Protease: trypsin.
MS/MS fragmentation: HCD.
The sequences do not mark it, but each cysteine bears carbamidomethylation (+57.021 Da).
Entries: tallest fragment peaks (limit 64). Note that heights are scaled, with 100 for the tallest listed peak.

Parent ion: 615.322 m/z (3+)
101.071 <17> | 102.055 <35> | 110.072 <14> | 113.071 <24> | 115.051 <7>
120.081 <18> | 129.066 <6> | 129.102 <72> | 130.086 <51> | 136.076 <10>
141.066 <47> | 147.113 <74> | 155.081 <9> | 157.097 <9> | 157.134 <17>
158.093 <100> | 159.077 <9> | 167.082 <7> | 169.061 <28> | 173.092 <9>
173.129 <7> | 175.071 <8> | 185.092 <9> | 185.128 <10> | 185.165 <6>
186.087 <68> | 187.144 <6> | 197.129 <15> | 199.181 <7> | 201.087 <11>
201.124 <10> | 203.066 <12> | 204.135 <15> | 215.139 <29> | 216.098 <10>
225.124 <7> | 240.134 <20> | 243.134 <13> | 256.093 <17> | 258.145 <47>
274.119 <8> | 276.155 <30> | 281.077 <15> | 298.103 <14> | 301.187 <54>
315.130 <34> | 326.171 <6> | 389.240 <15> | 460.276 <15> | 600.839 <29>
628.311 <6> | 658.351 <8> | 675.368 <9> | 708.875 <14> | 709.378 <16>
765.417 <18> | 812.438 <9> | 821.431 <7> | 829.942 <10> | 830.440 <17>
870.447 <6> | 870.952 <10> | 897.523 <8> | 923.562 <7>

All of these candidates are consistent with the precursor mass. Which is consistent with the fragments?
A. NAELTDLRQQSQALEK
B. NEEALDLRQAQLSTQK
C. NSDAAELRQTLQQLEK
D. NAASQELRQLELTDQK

Result: A, NAELTDLRQQSQALEK. Ion types: b and y; matched: 12 for A, 1 for B, 3 for C and 4 for D.

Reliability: 99%
Fragment ions:
- y1, 147.113
- y2, 276.155
- y3, 389.240
- y4, 460.276
- y6, 675.368
- y10(2+), 600.839
- y11(2+), 658.351
- y12(2+), 708.875
- y13(2+), 765.417
- y14(2+), 829.942
- b2, 186.087
- b3, 315.130
- y1-H2O, 129.102
- y1-NH3, 130.086
- y2-H2O, 258.145
- y14-NH3(2+), 821.431
- b2-NH3, 169.061
- b3-NH3, 298.103
- a2, 158.093
- internal AL-CO, 157.134
- internal AE-CO, 173.092
- internal AL, 185.128
- internal LT-CO, 187.144
- internal LT-H2O, 197.129
- internal AE, 201.087
- internal LT, 215.139
- internal QS, 216.098
- internal EL-H2O, 225.124
- internal EL, 243.134
- Imm-Q, 101.071
- Imm-E, 102.055
- y12(2+)+i, 709.378
- y14(2+)+i, 830.440